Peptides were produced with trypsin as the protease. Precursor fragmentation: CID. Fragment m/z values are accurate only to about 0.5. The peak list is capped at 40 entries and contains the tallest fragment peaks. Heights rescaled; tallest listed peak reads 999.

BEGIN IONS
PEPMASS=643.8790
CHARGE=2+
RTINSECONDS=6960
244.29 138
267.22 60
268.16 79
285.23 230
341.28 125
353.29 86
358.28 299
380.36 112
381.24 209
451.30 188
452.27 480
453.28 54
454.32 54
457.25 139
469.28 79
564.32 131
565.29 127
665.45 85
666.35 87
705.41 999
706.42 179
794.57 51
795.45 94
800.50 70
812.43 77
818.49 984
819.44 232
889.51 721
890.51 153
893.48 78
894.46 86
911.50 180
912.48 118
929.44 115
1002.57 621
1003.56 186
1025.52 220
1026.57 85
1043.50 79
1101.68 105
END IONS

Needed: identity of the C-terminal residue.
Lysine [K].

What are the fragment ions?
244.29 = y2 +PK; 358.28 = y3 +N; 457.25 = y4 +V; 705.41 = y6 +TF; 353.29 = y6 2+; 818.49 = y7 +L; 889.51 = y8 +A; 1002.57 = y9 +L; 1101.68 = y10 +V; 285.23 = b3 +QGV; 469.28 = b5 +LA; 929.44 = b9; 1043.50 = b10 +N; 341.28 = y3-NH3; 800.50 = y7-H2O; 267.22 = b3-H2O; 268.16 = b3-NH3; 380.36 = b4-H2O; 381.24 = b4-NH3; 451.30 = b5-H2O; 452.27 = b5-NH3; 564.32 = b6-H2O; 665.45 = b7-H2O; 666.35 = b7-NH3; 812.43 = b8-H2O; 911.50 = b9-H2O; 1025.52 = b10-H2O; 453.28 = b5-NH3 M+1; 706.42 = y6 M+1; 819.44 = y7 M+1; 890.51 = y8 M+1; 912.48 = b9-H2O M+1; 1003.56 = y9 M+1

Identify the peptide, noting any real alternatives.
QGVLALTFVNPK
Confidence: 0.99

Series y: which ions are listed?
y2, y3, y4, y6, y7, y8, y9 and y10.